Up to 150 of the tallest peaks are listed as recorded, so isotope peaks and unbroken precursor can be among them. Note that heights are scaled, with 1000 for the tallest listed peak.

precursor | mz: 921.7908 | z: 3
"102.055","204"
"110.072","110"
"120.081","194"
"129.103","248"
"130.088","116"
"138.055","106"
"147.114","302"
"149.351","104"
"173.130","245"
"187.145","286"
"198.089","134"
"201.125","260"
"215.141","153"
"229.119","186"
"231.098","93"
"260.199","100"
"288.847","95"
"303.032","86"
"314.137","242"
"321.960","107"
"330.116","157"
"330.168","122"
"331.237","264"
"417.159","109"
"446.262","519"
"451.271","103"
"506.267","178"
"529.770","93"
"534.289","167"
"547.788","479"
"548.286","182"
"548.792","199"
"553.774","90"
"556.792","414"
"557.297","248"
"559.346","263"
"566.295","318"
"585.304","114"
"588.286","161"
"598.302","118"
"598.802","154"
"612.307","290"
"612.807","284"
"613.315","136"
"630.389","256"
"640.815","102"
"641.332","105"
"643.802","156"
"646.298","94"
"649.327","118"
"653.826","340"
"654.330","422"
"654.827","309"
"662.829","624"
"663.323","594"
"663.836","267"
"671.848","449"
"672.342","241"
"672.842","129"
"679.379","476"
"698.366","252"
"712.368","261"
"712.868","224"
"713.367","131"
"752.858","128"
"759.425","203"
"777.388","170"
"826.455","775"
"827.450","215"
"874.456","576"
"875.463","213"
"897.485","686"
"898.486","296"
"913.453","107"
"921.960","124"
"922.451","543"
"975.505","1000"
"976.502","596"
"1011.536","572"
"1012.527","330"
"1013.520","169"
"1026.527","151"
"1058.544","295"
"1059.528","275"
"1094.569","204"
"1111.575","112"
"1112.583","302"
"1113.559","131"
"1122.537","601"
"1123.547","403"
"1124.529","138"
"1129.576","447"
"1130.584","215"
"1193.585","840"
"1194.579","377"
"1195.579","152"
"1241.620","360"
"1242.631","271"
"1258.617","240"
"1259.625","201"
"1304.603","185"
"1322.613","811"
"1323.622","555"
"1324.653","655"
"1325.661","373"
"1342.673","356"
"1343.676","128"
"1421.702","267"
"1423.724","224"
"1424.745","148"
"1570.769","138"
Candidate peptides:
  TIVHDLFANTETVEAM[+15.9949]TDEALDALK [very high, 99%]
Modified residues: oxidation on M16
Elemental formula: C119H191N29O44S
Theoretical neutral mass: 2762.3320 Da
Explained intensity: 75%
Bonds covered: 22 of 24
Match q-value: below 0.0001
Protein: YfdX protein (C3Y92_06060, A0A4P6HNT1)
Location: 113-137
Annotation: y1 = 147.114, y2 = 260.199, y3 = 331.237, y4 = 446.262, y5 = 559.346, y6 = 630.389, y7 = 759.425, y8 = 874.456, y9 = 975.505, y10 = 1122.537, y11 = 1193.585, y12 = 1322.613, y13 = 1421.702, b2 = 215.141, b4 = 451.271, b5 = 566.295, b6 = 679.379, b7 = 826.455, b8 = 897.485, b9 = 1011.536, b9²⁺ = 506.267, b10 = 1112.583, b10²⁺ = 556.792, b11 = 1241.620, b12 = 1342.673, b12²⁺ = 671.848, b14 = 1570.769, y1-H2O = 129.103, y1-NH3 = 130.088, y10-CH4SO = 1058.544, y11-CH4SO = 1129.576, y11-H2O²⁺ = 588.286, y12-CH4SO = 1258.617, y12-H2O = 1304.603, y14-H2O²⁺ = 752.858, b10-H2O = 1094.569, b10-H2O²⁺ = 547.788, b11-H2O²⁺ = 612.307, b12-H2O = 1324.653, b12-H2O²⁺ = 662.829, b13-H2O = 1423.724, b13-H2O²⁺ = 712.368, b14-NH3²⁺ = 777.388, a2 = 187.145, internal TV-CO = 173.130, internal TV = 201.125, internal DL = 229.119, internal TE = 231.098, internal ETV = 330.168, Imm-E = 102.055, Imm-H = 110.072, Imm-F = 120.081, b10-H2O²⁺+i = 548.286, b10-H2O²⁺+2i = 548.792, b10²⁺+i = 557.297, b11-H2O²⁺+i = 612.807, b13-H2O²⁺+i = 712.868, b13-H2O²⁺+2i = 713.367, y8+i = 875.463, b8+i = 898.486, y9+i = 976.502, y10+i = 1123.547, y11-CH4SO+i = 1130.584, y11+i = 1194.579, y11+2i = 1195.579, b11+i = 1242.631, y12-CH4SO+i = 1259.625, y12+i = 1323.622, b12-H2O+i = 1325.661, b12+i = 1343.676

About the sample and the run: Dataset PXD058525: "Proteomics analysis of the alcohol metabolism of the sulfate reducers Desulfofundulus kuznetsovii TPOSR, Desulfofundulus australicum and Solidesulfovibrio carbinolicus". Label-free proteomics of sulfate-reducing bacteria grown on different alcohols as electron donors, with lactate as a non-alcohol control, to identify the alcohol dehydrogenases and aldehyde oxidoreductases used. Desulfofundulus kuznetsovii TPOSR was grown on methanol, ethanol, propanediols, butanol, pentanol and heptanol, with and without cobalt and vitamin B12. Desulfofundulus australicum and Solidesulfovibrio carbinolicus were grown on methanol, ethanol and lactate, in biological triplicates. The sample was digested using trypsin. Spectra were recorded on Orbitrap Exploris 480 using HCD fragmentation.